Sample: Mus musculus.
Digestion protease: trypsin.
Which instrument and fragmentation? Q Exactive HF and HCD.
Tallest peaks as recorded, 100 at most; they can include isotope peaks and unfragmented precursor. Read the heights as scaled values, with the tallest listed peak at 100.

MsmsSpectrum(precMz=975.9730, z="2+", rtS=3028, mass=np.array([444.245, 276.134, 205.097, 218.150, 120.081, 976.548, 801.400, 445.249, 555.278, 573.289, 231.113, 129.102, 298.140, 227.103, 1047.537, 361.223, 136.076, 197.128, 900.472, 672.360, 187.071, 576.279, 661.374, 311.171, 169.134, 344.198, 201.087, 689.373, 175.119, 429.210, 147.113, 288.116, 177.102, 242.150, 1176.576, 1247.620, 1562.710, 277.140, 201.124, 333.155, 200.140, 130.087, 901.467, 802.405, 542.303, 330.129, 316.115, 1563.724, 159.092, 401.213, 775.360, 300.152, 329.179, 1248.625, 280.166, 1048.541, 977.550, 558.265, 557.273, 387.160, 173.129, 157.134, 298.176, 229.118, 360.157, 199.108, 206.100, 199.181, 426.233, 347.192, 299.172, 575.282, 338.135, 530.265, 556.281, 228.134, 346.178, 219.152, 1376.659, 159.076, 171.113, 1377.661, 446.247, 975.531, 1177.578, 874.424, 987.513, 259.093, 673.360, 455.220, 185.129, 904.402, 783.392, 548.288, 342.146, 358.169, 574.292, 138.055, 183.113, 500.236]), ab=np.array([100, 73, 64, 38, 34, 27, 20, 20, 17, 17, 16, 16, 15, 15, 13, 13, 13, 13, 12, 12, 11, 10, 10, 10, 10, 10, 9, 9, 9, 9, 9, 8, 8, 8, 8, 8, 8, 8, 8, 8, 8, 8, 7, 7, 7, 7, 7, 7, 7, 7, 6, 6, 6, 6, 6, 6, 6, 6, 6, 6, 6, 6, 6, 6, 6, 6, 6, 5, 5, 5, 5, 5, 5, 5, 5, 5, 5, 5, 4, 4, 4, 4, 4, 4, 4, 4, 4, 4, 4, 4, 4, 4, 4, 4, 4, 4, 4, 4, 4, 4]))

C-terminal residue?
Lysine, written K.

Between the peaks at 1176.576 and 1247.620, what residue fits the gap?
Delta = 71.044; match: alanine (A) (residue mass 71.037).

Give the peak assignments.
147.113 y1 +K, 218.150 y2 +A, 347.192 y3 +E, 444.245 y4 +P, 573.289 y5 +E, 672.360 y6 +V, 801.400 y7 +E, 900.472 y8 +V, 1047.537 y9 +F, 1176.576 y10 +E, 1247.620 y11 +A, 1376.659 y12 +E, 1562.710 y14 +GE, 205.097 b2 +FG, 276.134 b3 +A, 575.282 b6 +LGE, 775.360 b8 +EA, 904.402 b9 +E, 129.102 y1-H2O, 130.087 y1-NH3, 200.140 y2-H2O, 201.124 y2-NH3, 329.179 y3-H2O, 426.233 y4-H2O, 555.278 y5-H2O, 783.392 y7-H2O, 557.273 b6-H2O, 177.102 a2, 157.134 AL-CO internal, 159.076 GE-CO internal, 171.113 LG internal, 185.129 AL internal, 187.071 GE internal, 199.108 EP-CO internal, 201.087 EA internal, 227.103 EP internal, 229.118 VE internal, 242.150 GAL internal, 259.093 EE internal, 298.140 PEA internal, 299.172 GALG internal, 316.115 GEE internal, 330.129 EEA internal, 120.081 immonium F, 206.100 b2 M+1, 219.152 y2 M+1, 277.140 b3 M+1, 445.249 y4 M+1, 556.281 y5-H2O M+1, 574.292 y5 M+1, 673.360 y6 M+1, 802.405 y7 M+1, 901.467 y8 M+1, 1048.541 y9 M+1, 1177.578 y10 M+1, 1248.625 y11 M+1, 1377.661 y12 M+1, 1563.724 y14 M+1

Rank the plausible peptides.
FGALGEEAEFVEVEPEAK [secure, 99%]

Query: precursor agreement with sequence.
The error is +2.9 ppm, given a calculated m/z of 975.9702.